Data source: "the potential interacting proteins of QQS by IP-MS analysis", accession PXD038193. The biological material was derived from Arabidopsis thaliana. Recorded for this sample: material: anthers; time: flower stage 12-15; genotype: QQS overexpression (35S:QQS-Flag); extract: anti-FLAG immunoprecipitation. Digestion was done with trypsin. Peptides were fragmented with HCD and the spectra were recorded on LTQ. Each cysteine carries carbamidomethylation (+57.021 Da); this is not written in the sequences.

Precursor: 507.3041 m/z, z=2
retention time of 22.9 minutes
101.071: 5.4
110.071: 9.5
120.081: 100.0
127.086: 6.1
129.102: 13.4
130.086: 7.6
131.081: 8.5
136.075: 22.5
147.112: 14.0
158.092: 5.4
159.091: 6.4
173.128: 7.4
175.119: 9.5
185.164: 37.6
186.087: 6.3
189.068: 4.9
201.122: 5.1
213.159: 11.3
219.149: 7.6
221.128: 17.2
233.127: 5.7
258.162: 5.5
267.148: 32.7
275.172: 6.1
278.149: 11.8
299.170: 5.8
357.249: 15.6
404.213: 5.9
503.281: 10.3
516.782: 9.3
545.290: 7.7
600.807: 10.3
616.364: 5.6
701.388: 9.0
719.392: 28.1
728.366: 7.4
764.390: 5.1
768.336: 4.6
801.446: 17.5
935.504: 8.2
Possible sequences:
1. LVNALVEAGK, 99%
Modified residues: none
Elemental formula: C45H80N12O14
Explained intensity: 26%
Order not shown by the fragments: L1-V2, N3-A4, A8-G9
Explained peaks:
| m/z | ion |
|---|---|
| 129.102 | y(1)-H2O |
| 130.086 | y(1)-NH3 |
| 147.112 | y(1) |
| 185.164 | a(2) |
| 213.159 | b(2) |
| 275.172 | y(3) |
| 299.170 | int NAL |
| 404.213 | y(4) |
| 503.281 | y(5) |
| 616.364 | y(6) |
| 801.446 | y(8) |